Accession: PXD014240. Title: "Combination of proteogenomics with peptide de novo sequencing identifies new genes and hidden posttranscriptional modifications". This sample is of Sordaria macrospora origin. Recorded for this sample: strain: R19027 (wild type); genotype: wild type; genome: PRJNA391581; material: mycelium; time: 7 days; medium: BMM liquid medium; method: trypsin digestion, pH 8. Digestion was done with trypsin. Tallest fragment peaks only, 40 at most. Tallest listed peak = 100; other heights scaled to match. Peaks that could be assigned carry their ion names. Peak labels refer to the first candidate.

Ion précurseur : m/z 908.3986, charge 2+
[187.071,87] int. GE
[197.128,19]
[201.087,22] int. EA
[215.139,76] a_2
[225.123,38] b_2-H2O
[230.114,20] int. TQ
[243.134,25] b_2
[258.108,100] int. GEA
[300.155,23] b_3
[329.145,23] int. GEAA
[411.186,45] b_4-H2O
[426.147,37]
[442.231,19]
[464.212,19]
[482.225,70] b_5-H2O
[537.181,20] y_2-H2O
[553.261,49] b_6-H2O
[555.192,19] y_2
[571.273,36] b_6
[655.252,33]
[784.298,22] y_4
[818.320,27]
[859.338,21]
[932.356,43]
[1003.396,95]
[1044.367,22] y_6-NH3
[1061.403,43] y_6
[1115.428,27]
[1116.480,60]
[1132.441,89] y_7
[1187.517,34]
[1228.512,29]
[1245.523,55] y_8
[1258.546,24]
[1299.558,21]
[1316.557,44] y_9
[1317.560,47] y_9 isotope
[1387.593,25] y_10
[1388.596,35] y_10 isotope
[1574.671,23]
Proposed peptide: ELGEAALANYTQC(gsh)K
Conf.: 0.90
Mods: glutathionylation on C13; Formula: C74H118N20O29S2; Mass error: +0.6 ppm; Intensity explained: 66%; Backbone bonds with an ion: 9 of 13; Species: Sordaria macrospora; Neutral mass: 1814.783 Da